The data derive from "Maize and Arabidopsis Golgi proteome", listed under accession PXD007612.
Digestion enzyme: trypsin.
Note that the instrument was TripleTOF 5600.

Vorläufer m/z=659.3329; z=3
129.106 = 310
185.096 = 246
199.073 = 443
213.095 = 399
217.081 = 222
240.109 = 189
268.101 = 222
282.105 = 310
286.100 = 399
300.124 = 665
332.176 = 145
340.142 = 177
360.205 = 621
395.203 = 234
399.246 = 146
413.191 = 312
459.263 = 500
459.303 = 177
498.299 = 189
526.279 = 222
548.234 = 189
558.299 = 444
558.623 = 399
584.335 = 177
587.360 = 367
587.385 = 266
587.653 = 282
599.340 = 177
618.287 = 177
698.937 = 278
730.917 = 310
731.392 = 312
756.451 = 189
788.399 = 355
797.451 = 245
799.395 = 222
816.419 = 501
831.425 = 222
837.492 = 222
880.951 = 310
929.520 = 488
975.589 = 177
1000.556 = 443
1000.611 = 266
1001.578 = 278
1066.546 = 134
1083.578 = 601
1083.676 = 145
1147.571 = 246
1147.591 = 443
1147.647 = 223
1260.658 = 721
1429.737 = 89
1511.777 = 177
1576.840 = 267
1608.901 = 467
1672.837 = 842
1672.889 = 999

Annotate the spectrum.
y4 = 360.21 | y5 +V = 459.26 | y6 +K = 587.36 | y8 +ND = 816.42 | y9 +L = 929.52 | y10 +A = 1000.56 | y11 +M[Oxidation] = 1147.59 | y12 +L = 1260.66 | y14++ +SL = 730.92 | y15++ +D = 788.40 | y16 +P = 1672.89 | y16+++ = 558.30 | b2 +DT = 217.08 | y8-NH3 = 799.40 | y11-CH4SO = 1083.58 | b2-H2O = 199.07 | b3-H2O = 286.10 | int(PDSLL) = 526.28

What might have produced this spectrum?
{"DTSPDSLLM[Oxidation]ALNDKVGAGR": 0.99}